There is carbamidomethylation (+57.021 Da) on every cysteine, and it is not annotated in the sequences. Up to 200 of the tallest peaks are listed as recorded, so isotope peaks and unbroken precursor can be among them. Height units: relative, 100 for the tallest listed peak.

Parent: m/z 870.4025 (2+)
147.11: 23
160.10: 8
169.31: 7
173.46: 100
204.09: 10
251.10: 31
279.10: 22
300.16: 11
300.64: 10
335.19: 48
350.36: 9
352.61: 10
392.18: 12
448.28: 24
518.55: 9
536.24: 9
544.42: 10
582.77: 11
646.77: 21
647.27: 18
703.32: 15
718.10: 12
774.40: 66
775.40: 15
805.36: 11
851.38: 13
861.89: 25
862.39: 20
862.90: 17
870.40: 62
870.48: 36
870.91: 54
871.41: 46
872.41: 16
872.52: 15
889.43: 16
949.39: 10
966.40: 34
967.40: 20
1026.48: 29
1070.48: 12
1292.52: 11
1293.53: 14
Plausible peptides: {"DYIANHHDPNDISTK": 0.99}
PTMs: none | Chemical formula: C74H110N22O27 | Calculated mass: 1738.7911 Da | Observed mass: 1738.790 Da | Order taken from the database: D1-Y2, A4-H6, P9-D11, S13-T14
Fragment annotation:
147.11  y1
251.10  a2
279.10  b2
335.19  y3
392.18  b3
448.28  y4
646.77  b11²⁺
647.27  b11²⁺ 13C
703.32  b12²⁺
774.40  y7
775.40  y7 13C
851.38  b7
861.89  prec-NH3²⁺
862.39  prec-NH3²⁺ 13C
862.90  prec-NH3²⁺ 13C2
870.40  prec²⁺
870.91  prec²⁺ 13C
871.41  prec²⁺ 13C2
889.43  y8
966.40  b8
967.40  b8 13C
1026.48  y9
1292.52  b11

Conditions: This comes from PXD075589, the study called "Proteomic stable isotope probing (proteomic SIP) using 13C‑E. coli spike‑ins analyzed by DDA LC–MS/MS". Conditions of this sample: organism: mouse gut microbiome with Escherichia coli spike-in; material: feces peptides spiked with E. coli peptides; treatment: 13C-labeled E. coli peptide spike-in; dose: 2 atom% 13C. The proteins had been digested by trypsin. Instrument: Orbitrap Fusion; fragmentation: HCD.